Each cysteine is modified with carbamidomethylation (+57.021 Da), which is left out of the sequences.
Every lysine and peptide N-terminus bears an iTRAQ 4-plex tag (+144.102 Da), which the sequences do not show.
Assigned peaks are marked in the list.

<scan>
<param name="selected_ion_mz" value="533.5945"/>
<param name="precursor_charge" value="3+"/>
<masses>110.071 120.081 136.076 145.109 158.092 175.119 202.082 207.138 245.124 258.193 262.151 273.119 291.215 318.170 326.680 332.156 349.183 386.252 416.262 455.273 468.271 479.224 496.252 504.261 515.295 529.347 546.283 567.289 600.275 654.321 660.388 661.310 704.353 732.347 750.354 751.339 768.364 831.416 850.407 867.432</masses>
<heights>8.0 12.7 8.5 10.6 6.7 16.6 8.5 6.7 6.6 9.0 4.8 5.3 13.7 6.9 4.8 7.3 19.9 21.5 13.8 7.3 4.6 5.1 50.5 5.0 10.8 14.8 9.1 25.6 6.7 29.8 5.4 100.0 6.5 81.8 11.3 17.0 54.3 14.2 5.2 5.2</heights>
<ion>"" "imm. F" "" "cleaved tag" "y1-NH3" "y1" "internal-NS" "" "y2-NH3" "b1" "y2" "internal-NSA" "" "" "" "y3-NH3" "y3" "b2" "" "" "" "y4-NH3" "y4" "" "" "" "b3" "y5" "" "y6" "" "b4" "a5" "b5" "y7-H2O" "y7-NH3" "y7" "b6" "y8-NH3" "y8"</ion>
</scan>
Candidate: LQCDAVNSAFSSR (confidence 99%)
Modifications: only the fixed ones
Precursor error: -1.5 ppm
Intensity explained: 82%
Bonds covered: 12 of 12
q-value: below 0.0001
Precursor neutral mass: 1597.762 Da
Residues whose order the peaks leave open: none

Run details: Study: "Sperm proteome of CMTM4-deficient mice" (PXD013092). The biological material was derived from Mus musculus. Sample details: material: sperm; itraq mix: Cmtm4 knockout and wild type. The digest was prepared with trypsin. Measurements were performed with Q Exactive as the instrument.